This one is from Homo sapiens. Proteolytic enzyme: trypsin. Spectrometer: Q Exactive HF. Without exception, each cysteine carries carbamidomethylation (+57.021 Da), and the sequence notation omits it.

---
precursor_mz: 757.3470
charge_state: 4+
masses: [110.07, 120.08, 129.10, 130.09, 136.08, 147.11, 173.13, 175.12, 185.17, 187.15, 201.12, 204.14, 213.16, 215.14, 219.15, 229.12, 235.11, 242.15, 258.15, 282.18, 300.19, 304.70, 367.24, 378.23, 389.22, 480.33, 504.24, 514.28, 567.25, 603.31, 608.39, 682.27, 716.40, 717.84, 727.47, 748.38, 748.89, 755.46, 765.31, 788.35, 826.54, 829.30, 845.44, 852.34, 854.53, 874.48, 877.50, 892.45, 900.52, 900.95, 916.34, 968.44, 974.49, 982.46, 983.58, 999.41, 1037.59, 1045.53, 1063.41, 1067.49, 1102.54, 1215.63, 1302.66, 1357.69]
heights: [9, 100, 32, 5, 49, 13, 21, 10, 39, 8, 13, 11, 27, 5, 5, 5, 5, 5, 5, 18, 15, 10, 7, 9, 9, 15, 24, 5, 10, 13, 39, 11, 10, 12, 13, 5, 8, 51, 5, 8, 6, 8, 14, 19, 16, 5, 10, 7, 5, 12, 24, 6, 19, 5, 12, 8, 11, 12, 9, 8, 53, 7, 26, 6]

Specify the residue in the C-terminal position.
Lysine (K).

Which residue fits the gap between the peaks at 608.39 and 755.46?
gap=147.07; residue=phenylalanine (F); residue mass=147.07

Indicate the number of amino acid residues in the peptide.
Number of residues: 26.

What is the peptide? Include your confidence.
RPIIQFVESGDDKNSNYFSM[+15.9949]DSM[+15.9949]EGK
Chance of being right: 0.99

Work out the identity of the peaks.
imm F 120.08 | y1-18 129.10 | y1-17 130.09 | imm Y 136.08 | y1 147.11 | b3-18(2+) 175.12 | internal VE-28 201.12 | y2 204.14 | internal VE 229.12 | internal FS 235.11 | internal IQ 242.15 | b5(2+) 304.70 | b3 367.24 | b6(2+) 378.23 | b4 480.33 | internal QFVE 504.24 | y5 567.25 | b5 608.39 | y6 682.27 | b6 755.46 | y7-64 765.31 | y7 829.30 | y8-64 852.34 | b7 854.53 | b16-17(2+) 892.45 | b16(2+) 900.95 | y8 916.34 | b8 983.58 | y9-64 999.41 | y9 1063.41 | b12 1357.69

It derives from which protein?
Tripartite motif-containing protein 29 (TRIM29, Q14134), residues 77 to 102.

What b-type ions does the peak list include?
b3, b4, b5, b6, b7, b8, b12 and b16.

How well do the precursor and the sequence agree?
Error in ppm: +5.1 (calculated m/z 757.3431).